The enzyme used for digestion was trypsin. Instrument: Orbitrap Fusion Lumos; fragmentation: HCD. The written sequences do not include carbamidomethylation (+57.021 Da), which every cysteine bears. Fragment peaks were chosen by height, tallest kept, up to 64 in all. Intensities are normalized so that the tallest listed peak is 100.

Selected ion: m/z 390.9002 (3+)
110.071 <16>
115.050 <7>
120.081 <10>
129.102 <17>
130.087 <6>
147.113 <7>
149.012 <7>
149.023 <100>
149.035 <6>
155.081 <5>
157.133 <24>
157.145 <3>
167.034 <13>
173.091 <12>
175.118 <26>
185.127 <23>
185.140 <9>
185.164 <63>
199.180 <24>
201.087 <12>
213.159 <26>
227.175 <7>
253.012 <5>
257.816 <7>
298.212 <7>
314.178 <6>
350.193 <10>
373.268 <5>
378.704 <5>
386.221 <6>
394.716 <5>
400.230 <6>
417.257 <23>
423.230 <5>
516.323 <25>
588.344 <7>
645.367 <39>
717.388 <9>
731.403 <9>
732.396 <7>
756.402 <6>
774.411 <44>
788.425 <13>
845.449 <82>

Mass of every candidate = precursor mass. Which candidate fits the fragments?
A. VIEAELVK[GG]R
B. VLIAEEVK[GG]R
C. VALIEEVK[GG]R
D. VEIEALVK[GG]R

Result: B, VLIAEEVK[GG]R.

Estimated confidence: high
What each peak is:
y1	175.118
y2	417.257
y3	516.323
y4	645.367
y5	774.411
y6	845.449
y6 2+	423.230
b2	213.159
y2-NH3	400.230
y4-H2O 2+	314.178
y5-H2O	756.402
y5-H2O 2+	378.704
a2	185.164
int. IA-CO	157.133
int. AE-CO	173.091
int. IA	185.127
int. LI-CO	199.180
int. AE	201.087
int. LI	227.175
int. LIA	298.212